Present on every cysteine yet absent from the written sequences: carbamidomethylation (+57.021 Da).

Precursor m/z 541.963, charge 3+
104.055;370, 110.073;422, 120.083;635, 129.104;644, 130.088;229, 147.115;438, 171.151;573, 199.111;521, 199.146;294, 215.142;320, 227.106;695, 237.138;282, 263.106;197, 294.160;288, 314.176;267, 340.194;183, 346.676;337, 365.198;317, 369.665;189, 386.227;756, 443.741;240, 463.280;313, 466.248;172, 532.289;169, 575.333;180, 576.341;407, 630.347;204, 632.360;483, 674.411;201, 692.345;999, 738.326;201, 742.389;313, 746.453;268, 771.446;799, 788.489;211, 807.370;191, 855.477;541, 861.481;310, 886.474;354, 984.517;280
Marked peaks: 147.115 -> y1 | 576.341 -> y5 | 746.453 -> y7 | 861.481 -> y8 | 630.347 -> y12^2+ | 237.138 -> b2 | 294.160 -> b3 | 365.198 -> b4 | 575.333 -> b6 | 632.360 -> b7 | 129.104 -> y1-18 | 130.088 -> y1-17 | 314.176 -> internal IEA | 104.055 -> M immonium | 110.073 -> H immonium
ID: VHGAPLGMDGIEATKK
Match probability: 0.99
Next best: none
Modifications: none
Explained intensity: 35%
Cleavages seen: 9 of 15
Protein: Transketolase (tkt, A0AAW8R8E8)
Residues: 261-276
Order not fixed by the main ion series: V1-H2, P5-L6, G10-I11, E12-K15

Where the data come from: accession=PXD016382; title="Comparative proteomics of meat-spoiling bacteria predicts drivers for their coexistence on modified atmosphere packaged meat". The sample: material: bacterial cells; medium: meat simulation medium; time: exponential growth phase. Enzyme used for proteolysis: trypsin. Instrument and fragmentation method: Q Exactive HF-X, HCD.